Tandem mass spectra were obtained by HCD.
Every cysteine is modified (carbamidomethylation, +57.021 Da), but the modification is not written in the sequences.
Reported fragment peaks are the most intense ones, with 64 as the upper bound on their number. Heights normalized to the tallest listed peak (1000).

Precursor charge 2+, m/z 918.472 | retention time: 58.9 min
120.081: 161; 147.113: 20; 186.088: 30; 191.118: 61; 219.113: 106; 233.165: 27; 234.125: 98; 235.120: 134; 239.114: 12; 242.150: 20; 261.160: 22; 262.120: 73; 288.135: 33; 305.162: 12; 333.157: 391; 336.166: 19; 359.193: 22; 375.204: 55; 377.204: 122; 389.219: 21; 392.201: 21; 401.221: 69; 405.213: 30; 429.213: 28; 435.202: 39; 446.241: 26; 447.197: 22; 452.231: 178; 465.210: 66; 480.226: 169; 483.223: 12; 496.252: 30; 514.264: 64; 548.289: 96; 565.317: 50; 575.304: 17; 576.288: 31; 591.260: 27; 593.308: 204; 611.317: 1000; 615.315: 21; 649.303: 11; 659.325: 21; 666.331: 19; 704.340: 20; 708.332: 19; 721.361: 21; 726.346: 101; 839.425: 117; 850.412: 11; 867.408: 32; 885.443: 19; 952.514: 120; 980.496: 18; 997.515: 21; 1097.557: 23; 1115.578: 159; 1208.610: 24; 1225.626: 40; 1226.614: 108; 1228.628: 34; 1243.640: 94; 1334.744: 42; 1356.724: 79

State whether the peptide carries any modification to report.
None.

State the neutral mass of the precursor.
1834.929 Da = 2 × (m/z − 1.00728).

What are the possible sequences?
FANFIQYLLDPHTEK, near certain, 99%

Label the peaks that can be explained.
120.081 imm. F, 147.113 y1, 186.088 internal-AN, 191.118 a2, 219.113 b2, 233.165 internal-FI-CO, 234.125 internal-NF-CO, 235.120 internal-PH, 239.114 internal-HT, 242.150 internal-IQ, 261.160 internal-FI, 262.120 internal-NF, 305.162 a3, 333.157 b3, 336.166 internal-PHT, 359.193 y3-H2O, 375.204 internal-NFI, 377.204 y3, 389.219 internal-FIQ, 405.213 internal-IQY, 446.241 internal-ANFI, 452.231 a4, 465.210 internal-PHTE, 480.226 b4, 496.252 y4-H2O, 514.264 y4, 565.317 a5, 575.304 b5-H2O, 576.288 b5-NH3, 593.308 b5, 611.317 y5, 704.340 b6-NH3, 708.332 y6-H2O, 721.361 b6, 726.346 y6, 839.425 y7, 867.408 b7-NH3, 952.514 y8, 980.496 b8-NH3, 997.515 b8, 1097.557 y9-H2O, 1115.578 y9, 1208.610 b10-NH3, 1225.626 b10, 1226.614 y10-NH3, 1243.640 y10, 1356.724 y11

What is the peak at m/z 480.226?
At m/z 480.226: b4, corresponding to the first 4 residues (FANF), charge 1+.

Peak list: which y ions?
y1, y3, y4, y5, y6, y7, y8, y9, y10 and y11.